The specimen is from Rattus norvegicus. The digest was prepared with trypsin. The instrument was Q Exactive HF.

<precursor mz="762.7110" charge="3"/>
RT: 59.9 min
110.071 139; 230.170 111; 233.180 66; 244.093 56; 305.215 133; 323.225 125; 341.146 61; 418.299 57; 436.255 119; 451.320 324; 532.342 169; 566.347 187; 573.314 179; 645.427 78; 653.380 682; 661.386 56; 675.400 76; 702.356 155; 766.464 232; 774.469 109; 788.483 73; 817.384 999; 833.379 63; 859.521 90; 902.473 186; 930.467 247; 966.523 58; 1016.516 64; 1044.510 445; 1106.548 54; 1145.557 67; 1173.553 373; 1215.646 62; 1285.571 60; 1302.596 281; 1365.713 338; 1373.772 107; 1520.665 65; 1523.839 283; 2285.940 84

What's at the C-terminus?
K = lysine.

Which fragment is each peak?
{"y_1": 451.32, "y_2": 566.35, "y_3": 653.38, "y_4": 766.46, "b_1": 436.26, "b_2": 573.31, "b_3": 702.36, "b_4": 817.38, "b_5": 930.47, "b_6": 1044.51, "b_7": 1173.55, "b_8": 1302.60, "b_9": 1520.67, "y_5-H2O": 966.52, "b_8-NH3": 1285.57, "a_5": 902.47, "a_6": 1016.52, "a_7": 1145.56, "int(NE)": 244.09, "Imm-H": 110.07, "intact tag": 305.22}

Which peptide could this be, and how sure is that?
[TMTpro]-MHEDINEEW[Dioxidation]ISDK[TMTpro] [highly likely, 90%]